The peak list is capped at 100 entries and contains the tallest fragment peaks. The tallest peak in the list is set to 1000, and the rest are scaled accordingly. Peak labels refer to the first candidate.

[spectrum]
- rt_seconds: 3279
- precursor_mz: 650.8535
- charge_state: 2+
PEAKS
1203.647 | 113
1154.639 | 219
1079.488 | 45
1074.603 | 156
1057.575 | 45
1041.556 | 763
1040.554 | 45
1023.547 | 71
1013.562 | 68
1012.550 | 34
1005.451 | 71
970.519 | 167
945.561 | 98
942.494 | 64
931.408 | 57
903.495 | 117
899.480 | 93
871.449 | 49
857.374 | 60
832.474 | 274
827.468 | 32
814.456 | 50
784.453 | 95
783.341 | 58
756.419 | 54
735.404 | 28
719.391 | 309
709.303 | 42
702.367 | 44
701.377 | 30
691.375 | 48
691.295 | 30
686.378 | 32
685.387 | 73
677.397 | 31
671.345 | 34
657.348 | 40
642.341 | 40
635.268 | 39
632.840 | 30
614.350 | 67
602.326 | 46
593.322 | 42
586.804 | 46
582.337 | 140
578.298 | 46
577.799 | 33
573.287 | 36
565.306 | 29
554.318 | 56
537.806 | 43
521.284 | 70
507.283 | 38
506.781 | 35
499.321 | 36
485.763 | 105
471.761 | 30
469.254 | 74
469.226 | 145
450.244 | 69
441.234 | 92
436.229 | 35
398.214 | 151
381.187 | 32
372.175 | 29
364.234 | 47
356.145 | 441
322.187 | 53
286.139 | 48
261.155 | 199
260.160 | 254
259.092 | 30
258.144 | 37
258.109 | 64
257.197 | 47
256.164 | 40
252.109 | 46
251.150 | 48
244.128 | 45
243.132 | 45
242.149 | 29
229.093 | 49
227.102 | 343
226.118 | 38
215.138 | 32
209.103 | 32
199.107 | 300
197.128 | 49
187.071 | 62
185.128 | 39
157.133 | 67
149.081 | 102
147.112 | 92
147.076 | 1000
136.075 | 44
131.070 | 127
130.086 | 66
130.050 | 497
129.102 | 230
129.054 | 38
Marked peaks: 129.102 y1-H2O, 130.086 y1-NH3, 147.112 y1, 199.107 a2, 227.102 b2, 244.128 y2-NH3, 261.155 y2, 322.187 int(HLA), 356.145 b3, 364.234 int(ILH), 372.175 int(EEI), 381.187 y3-NH3, 398.214 y3, 436.229 int(LAHN), 441.234 a4, 469.226 b4, 469.254 y4, 537.806 y9 2+, 565.306 y5-NH3, 577.799 b10 2+, 578.298 b10 2+ M+1, 582.337 y5, 593.322 y10-H2O 2+, 602.326 y10 2+, 642.341 parent-NH3 2+, 702.367 y6-NH3, 719.391 y6, 832.474 y7, 903.495 b8, 945.561 y8, 1012.550 a9, 1040.554 b9, 1057.575 y9-NH3, 1074.603 y9, 1203.647 y10
First choice: PEEILHLAHNK (99%)
PTMs: none; Molecular formula: C58H93N17O17; Calculated mass: 1299.6935 Da; Explained intensity: 40%; Cleavages seen: 10 of 10; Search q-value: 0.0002; Measured neutral mass: 1299.692 Da; Cleavage: one end was not made by the enzyme; Residues whose order the peaks leave open: none

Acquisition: The sample was obtained from Marchantia polymorpha. The sample was digested using trypsin. The measurements used Orbitrap Exploris 480 as the mass spectrometer and HCD for fragmentation.